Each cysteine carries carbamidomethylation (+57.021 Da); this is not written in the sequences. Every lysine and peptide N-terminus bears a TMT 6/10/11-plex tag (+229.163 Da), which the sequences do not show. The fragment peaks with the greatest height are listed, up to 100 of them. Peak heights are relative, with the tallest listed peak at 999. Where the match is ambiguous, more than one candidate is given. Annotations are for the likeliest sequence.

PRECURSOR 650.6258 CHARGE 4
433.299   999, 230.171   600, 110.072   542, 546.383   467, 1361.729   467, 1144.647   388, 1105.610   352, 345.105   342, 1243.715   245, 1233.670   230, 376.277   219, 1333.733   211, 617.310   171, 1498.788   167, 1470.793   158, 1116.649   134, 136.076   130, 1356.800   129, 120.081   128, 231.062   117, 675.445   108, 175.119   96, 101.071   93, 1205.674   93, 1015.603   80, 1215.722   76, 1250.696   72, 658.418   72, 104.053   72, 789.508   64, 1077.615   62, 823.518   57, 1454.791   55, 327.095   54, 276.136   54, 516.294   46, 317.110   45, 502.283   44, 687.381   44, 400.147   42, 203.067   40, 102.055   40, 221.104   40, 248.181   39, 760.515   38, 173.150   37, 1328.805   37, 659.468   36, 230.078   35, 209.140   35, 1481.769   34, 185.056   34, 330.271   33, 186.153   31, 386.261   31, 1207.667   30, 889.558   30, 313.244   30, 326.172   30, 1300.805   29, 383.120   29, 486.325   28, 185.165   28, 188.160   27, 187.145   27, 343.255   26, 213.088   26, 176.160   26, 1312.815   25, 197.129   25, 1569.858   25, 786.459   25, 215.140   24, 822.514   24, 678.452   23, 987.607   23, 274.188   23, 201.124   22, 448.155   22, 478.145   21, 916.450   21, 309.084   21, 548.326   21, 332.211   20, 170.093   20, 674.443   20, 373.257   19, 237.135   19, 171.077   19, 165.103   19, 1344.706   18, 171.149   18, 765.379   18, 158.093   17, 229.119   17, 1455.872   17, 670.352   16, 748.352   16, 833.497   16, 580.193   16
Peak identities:
- 376.277: y1
- 433.299: y2
- 546.383: y3
- 659.468: y4
- 760.515: y5
- 889.558: y6
- 502.283: b3
- 617.310: b4
- 748.352: b5
- 1105.610: b6
- 1233.670: b7
- 1361.729: b8
- 1498.788: b9
- 1344.706: b8-17
- 1481.769: b9-17
- 1077.615: a6
- 1205.674: a7
- 1333.733: a8
- 1470.793: a9
- 187.145: int. TL-28
- 197.129: int. TL-18
- 209.140: int. HV-28
- 215.140: int. TL
- 230.078: int. ND
- 237.135: int. HV
- 486.325: int. KQ
- 101.071: imm(Q)
- 102.055: imm(E)
- 104.053: imm(M)
- 110.072: imm(H)
- 230.171: whole tag
First choice: GTNDMKQQHVIETLIGK
How sure: 99%
PTMs: only the fixed ones | Chemical formula: C105[13C]12H198N27[15N]3O33S | Share of listed intensity explained: 59% | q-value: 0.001 | Protein: T-complex protein 1 subunit epsilon (CCT5, P48643) | Residues the ladder does not order: G1-N3, V10-I11

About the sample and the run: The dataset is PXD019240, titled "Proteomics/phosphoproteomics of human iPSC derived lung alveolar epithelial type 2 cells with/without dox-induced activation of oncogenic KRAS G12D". The sample material stems from Homo sapiens. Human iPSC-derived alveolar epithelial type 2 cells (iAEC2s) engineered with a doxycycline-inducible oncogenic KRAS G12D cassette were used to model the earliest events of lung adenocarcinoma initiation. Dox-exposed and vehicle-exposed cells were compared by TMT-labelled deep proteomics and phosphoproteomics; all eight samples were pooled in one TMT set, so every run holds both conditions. Sample details: strain: iPSC line with NKX2-1 GFP and SFTPC tdTomato reporters; material: iPSC-derived alveolar epithelial type 2 cells; genotype: doxycycline-inducible KRAS G12D in AAVS1; extract: whole proteome; tmt mix: doxycycline vs vehicle. Digest: trypsin. The measurements were made on Q Exactive HF-X. Where isotope peaks gave a fragment's charge, it was converted to its singly charged m/z.